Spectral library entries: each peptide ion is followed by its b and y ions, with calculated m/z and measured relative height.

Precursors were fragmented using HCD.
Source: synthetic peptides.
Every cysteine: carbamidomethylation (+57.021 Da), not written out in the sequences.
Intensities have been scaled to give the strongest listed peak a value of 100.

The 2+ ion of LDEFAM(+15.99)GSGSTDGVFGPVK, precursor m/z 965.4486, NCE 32
BEGIN PEAKS
- 1354.6307 <24> y(14)
- 1207.5953 <82> y(13)
- 1150.5739 <40> y(12)
- 1063.5419 <50> y(11)
- 1006.5204 <32> y(10)
- 818.4407 <21> y(8)
- 703.4138 <59> y(7)
- 547.3239 <100> y(5)
- 400.2554 <78> y(4)
- 358.1609 <83> b(3)
- 343.2340 <28> y(3)
- 229.1183 <68> b(2)
- 147.1128 <40> y(1)
END PEAKS

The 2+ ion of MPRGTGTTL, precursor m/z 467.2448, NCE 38
BEGIN PEAKS
- 802.4418 <46> y(8)
- 705.3890 <4> y(7)
- 701.3399 <48> b(7)
- 600.2922 <43> b(6)
- 543.2708 <9> b(5)
- 385.2016 <17> b(3)
- 233.1496 <56> y(2)
- 132.1019 <100> y(1)
END PEAKS

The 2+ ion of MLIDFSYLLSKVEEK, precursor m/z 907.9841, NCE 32
BEGIN PEAKS
- 1570.8363 <10> y(13)
- 1457.7522 <27> y(12)
- 1342.7253 <15> y(11)
- 1195.6569 <39> y(10)
- 1108.6249 <25> y(9)
- 983.4907 <2> b(8)
- 945.5615 <28> y(8)
- 870.4066 <3> b(7)
- 842.4638 <6> y(14)++
- 832.4775 <28> y(7)
- 785.9218 <17> y(13)++
- 729.3798 <10> y(12)++
- 719.3934 <31> y(6)
- 707.3433 <2> b(6)
- 671.8663 <8> y(11)++
- 632.3614 <15> y(5)
- 620.3112 <3> b(5)
- 504.2664 <17> y(4)
- 473.2428 <19> b(4)
- 405.1980 <8> y(3)
- 358.2159 <9> b(3)
- 276.1554 <14> y(2)
- 245.1318 <100> b(2)
- 147.1128 <13> y(1)
END PEAKS

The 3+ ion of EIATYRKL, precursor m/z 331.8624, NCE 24
BEGIN PEAKS
- 751.4461 <1> y(6)
- 680.4090 <8> y(5)
- 579.3613 <20> y(4)
- 432.7687 <3> y(7)++
- 431.7427 <3> b(7)++
- 416.2980 <3> y(3)
- 376.2267 <100> y(6)++
- 340.7081 <45> y(5)++
- 290.1843 <10> y(4)++
- 260.1969 <1> y(2)
- 243.1339 <2> b(2)
- 132.1019 <4> y(1)
END PEAKS

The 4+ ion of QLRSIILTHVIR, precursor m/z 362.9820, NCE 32
BEGIN PEAKS
- 851.5461 <1> y(7)
- 738.4621 <21> y(6)
- 625.3780 <67> y(5)
- 598.3671 <9> b(5)
- 526.3348 <3> y(9)++
- 524.3303 <59> y(4)
- 485.2831 <22> b(4)
- 440.9540 <2> y(11)+++
- 426.2767 <6> y(7)++
- 398.2510 <3> b(3)
- 387.2714 <100> y(3)
- 369.7347 <21> y(6)++
- 313.1927 <42> y(5)++
- 288.2030 <46> y(2)
- 262.6688 <82> y(4)++
- 194.1394 <1> y(3)++
- 175.1190 <41> y(1)
END PEAKS

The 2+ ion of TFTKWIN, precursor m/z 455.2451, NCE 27
BEGIN PEAKS
- 808.4352 <10> y(6)
- 777.4294 <16> b(6)
- 664.3453 <11> b(5)
- 661.3668 <100> y(5)
- 560.3191 <12> y(4)
- 478.2660 <5> b(4)
- 432.2242 <15> y(3)
- 404.7213 <3> y(6)++
- 350.1711 <2> b(3)
- 249.1234 <32> b(2)
- 246.1448 <5> y(2)
- 133.0608 <56> y(1)
END PEAKS

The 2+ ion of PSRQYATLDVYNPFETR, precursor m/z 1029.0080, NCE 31
BEGIN PEAKS
- 1781.8494 <12> b(15)
- 1716.8228 <8> y(14)
- 1588.7642 <8> y(13)
- 1408.6855 <17> b(12)
- 1354.6637 <10> y(11)
- 1294.6426 <7> b(11)
- 1253.6161 <6> y(10)
- 1140.5320 <13> y(9)
- 1131.5793 <4> b(10)
- 1032.5109 <100> b(9)
- 1025.5051 <100> y(8)
- 936.9656 <4> y(15)++
- 926.4366 <11> y(7)
- 917.4839 <5> b(8)
- 891.4283 <2> b(15)++
- 763.3734 <6> y(6)
- 704.8464 <3> b(12)++
- 649.3304 <16> y(5)
- 632.3151 <13> b(5)
- 469.2518 <3> b(4)
- 341.1932 <19> b(3)
- 276.1666 <55> y(2)
- 175.1190 <20> y(1)
END PEAKS

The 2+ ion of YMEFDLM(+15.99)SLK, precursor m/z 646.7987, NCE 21
BEGIN PEAKS
- 1146.4846 <2> b(9)
- 1129.5269 <9> y(9)
- 998.4863 <100> y(8)
- 946.3685 <2> b(7)
- 869.4437 <39> y(7)
- 799.3331 <1> b(6)
- 722.3753 <17> y(6)
- 686.2490 <3> b(5)
- 607.3484 <7> y(5)
- 571.2221 <4> b(4)
- 565.2670 <9> y(9)++
- 499.7468 <4> y(8)++
- 494.2643 <5> y(4)
- 424.1537 <25> b(3)
- 347.2289 <6> y(3)
- 295.1111 <47> b(2)
- 260.1969 <1> y(2)
- 147.1128 <4> y(1)
END PEAKS

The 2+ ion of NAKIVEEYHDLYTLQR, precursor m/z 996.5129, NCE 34
BEGIN PEAKS
- 1678.8435 <40> y(13)
- 1565.7594 <100> y(12)
- 1466.6910 <68> y(11)
- 1337.6484 <42> y(10)
- 1208.6058 <55> y(9)
- 1199.5691 <7> b(10)
- 1084.5422 <5> b(9)
- 1045.5425 <45> y(8)
- 947.4833 <5> b(8)
- 908.4836 <28> y(7)
- 903.9729 <18> y(14)++
- 839.9254 <6> y(13)++
- 793.4567 <59> y(6)
- 783.3834 <12> y(12)++
- 680.3726 <15> y(5)
- 655.3774 <7> b(6)
- 526.3348 <10> b(5)
- 523.2749 <6> y(8)++
- 517.3093 <19> y(4)
- 427.2664 <59> b(4)
- 416.2616 <8> y(3)
- 314.1823 <28> b(3)
- 186.0873 <17> b(2)
- 175.1190 <18> y(1)
END PEAKS

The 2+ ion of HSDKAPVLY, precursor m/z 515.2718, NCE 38
BEGIN PEAKS
- 892.4775 <2> y(8)
- 848.4625 <5> b(8)
- 735.3784 <30> b(7)
- 636.3100 <7> b(6)
- 562.3235 <3> y(5)
- 539.2573 <74> b(5)
- 491.2864 <15> y(4)
- 468.2201 <40> b(4)
- 424.7349 <15> b(8)++
- 394.2336 <1> y(3)
- 368.1928 <81> b(7)++
- 340.1252 <38> b(3)
- 318.6586 <100> b(6)++
- 295.1652 <66> y(2)
- 270.1323 <9> b(5)++
- 234.6137 <1> b(4)++
- 225.0982 <65> b(2)
- 182.0812 <70> y(1)
END PEAKS